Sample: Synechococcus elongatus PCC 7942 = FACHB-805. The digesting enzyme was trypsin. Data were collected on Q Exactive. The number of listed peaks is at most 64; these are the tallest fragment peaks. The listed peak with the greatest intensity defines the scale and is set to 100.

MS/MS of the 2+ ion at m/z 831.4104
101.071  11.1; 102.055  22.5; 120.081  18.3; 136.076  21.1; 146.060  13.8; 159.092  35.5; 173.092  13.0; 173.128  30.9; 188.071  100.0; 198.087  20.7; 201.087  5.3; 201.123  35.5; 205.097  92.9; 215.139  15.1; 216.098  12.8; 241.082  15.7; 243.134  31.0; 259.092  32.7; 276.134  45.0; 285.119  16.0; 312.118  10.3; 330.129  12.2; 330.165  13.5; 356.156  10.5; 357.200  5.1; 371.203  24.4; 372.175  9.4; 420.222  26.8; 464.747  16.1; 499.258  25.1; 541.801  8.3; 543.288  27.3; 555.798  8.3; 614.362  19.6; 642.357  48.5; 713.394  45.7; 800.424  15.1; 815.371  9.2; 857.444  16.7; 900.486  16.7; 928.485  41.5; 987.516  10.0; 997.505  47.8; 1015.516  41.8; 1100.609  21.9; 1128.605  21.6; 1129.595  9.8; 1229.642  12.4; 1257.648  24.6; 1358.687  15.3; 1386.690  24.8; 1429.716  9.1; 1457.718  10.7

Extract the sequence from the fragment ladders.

The precursor m/z of 831.4104 at charge 2+ translates to a neutral mass of 1660.806 Da.

b series, N-terminal end first, starting from the mass of a proton (1.007):
b? 371.203: +370.196 = a stretch of undetermined residues
b? 543.288: +172.085 = a gap that fits A + T (order open)
b? 642.357: +99.069 = V
b? 713.394: +71.037 = A
b? 800.424: +87.030 = S
b? 857.444: +57.020 = G
b? 928.485: +71.041 = A
b? 1015.516: +87.031 = S
b? 1128.605: +113.089 = L/I
b? 1257.648: +129.043 = E
b? 1386.690: +129.042 = E
b? 1457.718: +71.028 = A
Gap from the last b ion to MH+ - H2O: 186.08 = W

Combined: <370.196><172.085>VASGASLEEAW. These steps give only the mass of each gap. L = Leu or Ile.

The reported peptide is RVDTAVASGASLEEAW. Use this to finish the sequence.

The gap of 370.196 is RVD, calculated 370.196.
The gap of 172.085 is TA, calculated 172.085.
The peptide's calculated mass is 1660.806 Da.

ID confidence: high, 99%
Fragment annotation: imm E = 102.055, imm W = 159.092, internal TA = 173.092, internal SL-CO = 173.128, internal ASG-H2O = 198.087, internal EA = 201.087, internal SL = 201.123, y1 = 205.097, internal LE-CO = 215.139, internal ASG = 216.098, internal EE-H2O = 241.082, internal LE = 243.134, internal EE = 259.092, y2 = 276.134, internal EEA-H2O = 312.118, internal EEA = 330.129, internal SLE = 330.165, b3 = 371.203, internal LEE = 372.175, b9-H2O^2+ = 420.222, b10^2+ = 464.747, b11-H2O^2+ = 499.258, b5 = 543.288, b12-H2O^2+ = 555.798, a6 = 614.362, b6 = 642.357, b7 = 713.394, b8 = 800.424, b9 = 857.444, a10 = 900.486, b10 = 928.485, a11 = 987.516, b11-H2O = 997.505, b11 = 1015.516, a12 = 1100.609, b12 = 1128.605, a13 = 1229.642, b13 = 1257.648, a14 = 1358.687, b14 = 1386.690, b15 = 1457.718